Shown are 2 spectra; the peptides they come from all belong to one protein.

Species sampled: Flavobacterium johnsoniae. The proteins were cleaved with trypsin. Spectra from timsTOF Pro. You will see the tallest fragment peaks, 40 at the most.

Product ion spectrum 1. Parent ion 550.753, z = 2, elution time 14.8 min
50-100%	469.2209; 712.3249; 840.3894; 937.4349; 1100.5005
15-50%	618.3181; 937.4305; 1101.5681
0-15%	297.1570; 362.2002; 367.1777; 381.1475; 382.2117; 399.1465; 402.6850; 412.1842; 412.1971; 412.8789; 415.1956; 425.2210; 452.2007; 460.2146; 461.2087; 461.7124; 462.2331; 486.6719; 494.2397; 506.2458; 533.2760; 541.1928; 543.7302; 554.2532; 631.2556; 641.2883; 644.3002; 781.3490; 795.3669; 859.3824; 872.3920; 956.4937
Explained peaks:
- y3 +SYR, 425.2210
- y4 +E, 554.2532
- y5 +S, 641.2883
- y6 +A, 712.3249
- y7 +Q, 840.3894
- y8 +P, 937.4349
- y8(2+), 469.2209
- b4, 460.2146
- y7-NH3(2+), 412.1842
- parent, 1100.5005
- internal PQA, 297.1570
Possible sequences:
1) YPQASESYR (near certain, 99%)

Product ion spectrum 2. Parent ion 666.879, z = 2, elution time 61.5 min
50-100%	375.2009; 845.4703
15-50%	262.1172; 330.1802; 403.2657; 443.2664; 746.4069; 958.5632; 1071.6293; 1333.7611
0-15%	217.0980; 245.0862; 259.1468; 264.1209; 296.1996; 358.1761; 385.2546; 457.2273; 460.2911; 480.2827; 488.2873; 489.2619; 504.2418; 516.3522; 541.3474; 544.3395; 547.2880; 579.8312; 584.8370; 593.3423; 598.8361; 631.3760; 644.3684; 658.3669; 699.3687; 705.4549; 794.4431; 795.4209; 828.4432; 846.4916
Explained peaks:
- y3 +KQK, 403.2657
- y4 +L, 516.3522
- y5 +D, 631.3760
- y6 +D, 746.4069
- y7 +V, 845.4703
- y8 +L, 958.5632
- y9 +L, 1071.6293
- y10(2+) +N, 593.3423
- b2 +FN, 262.1172
- b3 +L, 375.2009
- b4 +L, 488.2873
- y3-H2O, 385.2546
- y7-NH3, 828.4432
- y10-NH3(2+), 584.8370
- b3-NH3, 358.1761
- a4, 460.2911
- parent-NH3(2+), 658.3669
Possible sequences:
1) FNLLVDDLKQK (near certain, 99%)

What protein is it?
Peptidoglycan hydrolase (SAMN05444388_11381, A0A1M5UBY8).

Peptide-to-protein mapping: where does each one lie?
YPQASESYR (150-158), FNLLVDDLKQK (271-281).

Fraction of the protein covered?
Coverage by residue: 20 of 298 (7%).